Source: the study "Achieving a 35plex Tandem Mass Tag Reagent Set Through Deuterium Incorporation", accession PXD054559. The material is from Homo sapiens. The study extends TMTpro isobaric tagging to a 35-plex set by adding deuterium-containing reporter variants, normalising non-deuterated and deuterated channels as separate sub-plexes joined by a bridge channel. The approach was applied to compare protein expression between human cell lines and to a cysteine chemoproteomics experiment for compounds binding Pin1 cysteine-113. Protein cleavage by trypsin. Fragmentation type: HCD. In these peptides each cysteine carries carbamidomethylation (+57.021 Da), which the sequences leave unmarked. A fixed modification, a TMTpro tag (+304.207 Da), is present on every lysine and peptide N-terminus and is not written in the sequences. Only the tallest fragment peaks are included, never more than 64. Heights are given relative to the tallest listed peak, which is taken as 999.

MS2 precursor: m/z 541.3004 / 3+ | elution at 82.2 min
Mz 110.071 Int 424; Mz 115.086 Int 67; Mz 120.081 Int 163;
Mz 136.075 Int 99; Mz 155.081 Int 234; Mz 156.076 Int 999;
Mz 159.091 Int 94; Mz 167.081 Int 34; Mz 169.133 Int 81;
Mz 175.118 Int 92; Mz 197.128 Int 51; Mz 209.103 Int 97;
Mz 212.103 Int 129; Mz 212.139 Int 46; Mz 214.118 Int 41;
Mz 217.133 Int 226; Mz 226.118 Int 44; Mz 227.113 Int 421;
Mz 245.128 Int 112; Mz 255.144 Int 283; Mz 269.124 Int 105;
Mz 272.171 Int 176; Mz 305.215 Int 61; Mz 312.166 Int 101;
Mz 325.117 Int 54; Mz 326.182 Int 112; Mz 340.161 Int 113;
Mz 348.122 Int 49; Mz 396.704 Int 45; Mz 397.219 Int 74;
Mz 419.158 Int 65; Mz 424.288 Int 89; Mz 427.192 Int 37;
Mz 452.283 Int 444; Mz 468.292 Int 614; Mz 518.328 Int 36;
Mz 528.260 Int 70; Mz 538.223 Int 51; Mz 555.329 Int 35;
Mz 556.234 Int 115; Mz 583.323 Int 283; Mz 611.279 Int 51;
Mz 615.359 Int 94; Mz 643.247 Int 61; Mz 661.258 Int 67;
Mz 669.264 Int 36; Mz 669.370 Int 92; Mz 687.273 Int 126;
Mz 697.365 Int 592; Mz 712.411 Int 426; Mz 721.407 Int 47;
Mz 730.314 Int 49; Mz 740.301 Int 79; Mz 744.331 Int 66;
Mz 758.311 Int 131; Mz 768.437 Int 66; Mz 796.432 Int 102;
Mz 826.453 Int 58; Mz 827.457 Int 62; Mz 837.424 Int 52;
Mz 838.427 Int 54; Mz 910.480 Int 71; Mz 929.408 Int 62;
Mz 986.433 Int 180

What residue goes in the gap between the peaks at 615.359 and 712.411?
Gap: 97.052 | Match: proline (P) | Residue mass: 97.053

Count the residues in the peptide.
11 residues.

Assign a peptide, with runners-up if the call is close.
FMNVNPFPVPR
Confidence: very strong

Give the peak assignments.
Imm-F (120.081), y1 (175.118), y2-NH3 (255.144), y2 (272.171), cleaved tag (305.215), a1 (424.288), b1 (452.283), y4 (468.292), a2 (555.329), b2 (583.323), y5 (615.359), a3 (669.370), b3 (697.365), y6 (712.411), a4 (768.437), b4 (796.432), y7 (826.453), y7 M+1 (827.457), b5 (910.480)

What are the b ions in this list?
b1, b2, b3, b4 and b5.

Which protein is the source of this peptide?
Evolutionarily conserved signaling intermediate in Toll pathway, mitochondrial (ECSIT, Q9BQ95), residues 207 to 217.

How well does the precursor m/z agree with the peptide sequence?
The error is +1.4 ppm relative to the theoretical m/z of 541.2996.

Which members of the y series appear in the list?
y1, y2, y4, y5, y6 and y7.